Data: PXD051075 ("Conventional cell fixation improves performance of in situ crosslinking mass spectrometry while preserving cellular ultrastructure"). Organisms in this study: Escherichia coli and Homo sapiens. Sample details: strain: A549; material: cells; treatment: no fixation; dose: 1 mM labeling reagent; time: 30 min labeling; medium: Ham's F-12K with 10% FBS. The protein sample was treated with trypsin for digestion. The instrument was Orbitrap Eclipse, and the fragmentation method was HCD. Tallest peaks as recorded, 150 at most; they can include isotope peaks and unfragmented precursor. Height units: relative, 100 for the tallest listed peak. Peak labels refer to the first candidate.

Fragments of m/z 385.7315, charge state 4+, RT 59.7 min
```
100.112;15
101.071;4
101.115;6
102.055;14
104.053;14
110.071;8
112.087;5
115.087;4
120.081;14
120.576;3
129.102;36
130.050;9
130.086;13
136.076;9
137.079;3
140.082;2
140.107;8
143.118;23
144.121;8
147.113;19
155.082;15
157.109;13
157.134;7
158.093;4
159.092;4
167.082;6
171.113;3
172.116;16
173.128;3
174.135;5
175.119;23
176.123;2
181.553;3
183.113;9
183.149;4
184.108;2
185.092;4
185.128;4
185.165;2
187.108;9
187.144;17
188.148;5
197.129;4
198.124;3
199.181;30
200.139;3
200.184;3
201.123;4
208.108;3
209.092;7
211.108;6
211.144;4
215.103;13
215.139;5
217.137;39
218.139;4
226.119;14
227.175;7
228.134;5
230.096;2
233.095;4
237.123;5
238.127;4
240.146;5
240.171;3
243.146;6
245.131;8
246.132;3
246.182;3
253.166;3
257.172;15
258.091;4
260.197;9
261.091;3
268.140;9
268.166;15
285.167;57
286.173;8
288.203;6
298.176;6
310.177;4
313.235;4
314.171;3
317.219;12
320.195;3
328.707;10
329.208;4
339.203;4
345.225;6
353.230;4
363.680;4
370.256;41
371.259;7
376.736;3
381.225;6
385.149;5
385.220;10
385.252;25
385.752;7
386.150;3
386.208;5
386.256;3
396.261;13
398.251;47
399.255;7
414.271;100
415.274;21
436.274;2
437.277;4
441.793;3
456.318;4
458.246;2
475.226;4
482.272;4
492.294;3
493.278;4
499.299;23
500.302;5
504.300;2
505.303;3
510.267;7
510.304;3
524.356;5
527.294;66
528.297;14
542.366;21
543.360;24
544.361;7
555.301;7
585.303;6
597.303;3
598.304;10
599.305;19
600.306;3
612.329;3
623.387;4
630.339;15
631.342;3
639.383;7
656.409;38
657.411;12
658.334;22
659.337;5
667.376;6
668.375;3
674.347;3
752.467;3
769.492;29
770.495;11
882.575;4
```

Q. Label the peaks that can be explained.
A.
414.271 y4
527.294 b4
285.167 b2
398.251 b3
370.256 a3
217.137 int MI-CO
656.409 y6
129.102 y1-H2O
199.181 int IL-CO
769.492 y7
499.299 a4
143.118 int GL-CO
658.334 b5
542.366 y5
415.274 y4 isotope
147.113 y1
268.166 int PGL
630.339 a5
257.172 y7^3
155.082 int PG
104.053 immonium M
102.055 immonium E
528.297 b4 isotope
130.086 y1-NH3
396.261 y4-H2O
657.411 y6 isotope
317.219 y3
770.495 y7 isotope
328.707 y6^2
268.140 b2-NH3
260.197 y2
245.131 int MI
286.173 b2 isotope
399.255 b3 isotope
371.259 a3 isotope
227.175 int IL
639.383 y6-NH3
510.267 b4-NH3
381.225 precursor-H2O^4
243.146 int NK
228.134 int LN
500.302 a4 isotope
112.087 immonium R-NH3
659.337 b5 isotope
882.575 y8
233.095 int EM-CO
329.208 y6^2 isotope
218.139 int MI-CO isotope
101.071 immonium Q
631.342 a5 isotope
200.184 int IL-CO isotope
171.113 int GL
752.467 y7-NH3
376.736 y7-NH3^2
246.132 int MI isotope
200.139 int LN-CO
261.091 int EM
441.793 y8^2
320.195 y6-NH3^2

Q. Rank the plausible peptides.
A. RQLEMILNKPGLK (prob. 99%)